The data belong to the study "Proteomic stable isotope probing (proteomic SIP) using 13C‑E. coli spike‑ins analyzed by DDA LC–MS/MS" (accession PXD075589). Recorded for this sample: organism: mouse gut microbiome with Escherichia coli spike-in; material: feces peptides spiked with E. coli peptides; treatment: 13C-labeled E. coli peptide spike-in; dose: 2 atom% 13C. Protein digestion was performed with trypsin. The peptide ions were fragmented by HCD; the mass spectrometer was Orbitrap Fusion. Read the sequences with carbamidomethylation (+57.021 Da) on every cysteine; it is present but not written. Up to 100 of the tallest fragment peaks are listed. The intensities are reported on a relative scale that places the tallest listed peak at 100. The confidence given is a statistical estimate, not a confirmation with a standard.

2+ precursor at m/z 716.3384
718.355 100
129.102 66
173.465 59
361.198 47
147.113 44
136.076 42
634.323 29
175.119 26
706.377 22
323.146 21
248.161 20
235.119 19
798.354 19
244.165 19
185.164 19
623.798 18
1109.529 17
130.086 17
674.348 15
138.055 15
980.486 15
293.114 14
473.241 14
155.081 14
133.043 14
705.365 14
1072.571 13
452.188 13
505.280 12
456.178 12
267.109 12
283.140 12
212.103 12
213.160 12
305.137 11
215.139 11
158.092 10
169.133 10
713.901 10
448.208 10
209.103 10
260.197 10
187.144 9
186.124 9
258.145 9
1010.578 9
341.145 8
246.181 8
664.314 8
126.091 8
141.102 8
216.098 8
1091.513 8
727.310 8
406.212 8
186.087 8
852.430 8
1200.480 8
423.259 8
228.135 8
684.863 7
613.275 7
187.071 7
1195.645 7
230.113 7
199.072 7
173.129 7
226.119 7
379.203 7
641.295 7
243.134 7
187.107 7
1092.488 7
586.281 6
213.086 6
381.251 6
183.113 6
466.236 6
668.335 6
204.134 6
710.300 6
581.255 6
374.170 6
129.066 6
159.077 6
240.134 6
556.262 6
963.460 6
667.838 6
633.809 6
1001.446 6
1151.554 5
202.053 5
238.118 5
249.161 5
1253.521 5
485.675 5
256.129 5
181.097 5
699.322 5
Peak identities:
147.113 → y1
248.161 → y2
379.203 → y3
466.236 → y4
634.323 → y6
705.365 → y7
852.430 → y8
980.486 → y9
1109.529 → y10
623.798 → y11++
186.087 → b2
323.146 → b3
452.188 → b4
727.310 → b6
798.354 → b7
448.208 → b8++
129.102 → y1-H2O
130.086 → y1-NH3
963.460 → y9-NH3
1091.513 → y10-H2O
305.137 → b3-H2O
158.092 → a2
699.322 → a6
238.118 → int PAS-H2O
240.134 → int APA
256.129 → int PAS
Top candidate: NAHEQFAPASMTK (confident, 99%)
Mods: none
Chemical formula: C61H94N18O20S
Calculated mass: 1430.6612 Da
Precursor mass error: +0.7 ppm
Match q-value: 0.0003
Measured neutral mass: 1430.662 Da
Order not shown by the fragments: N1-A2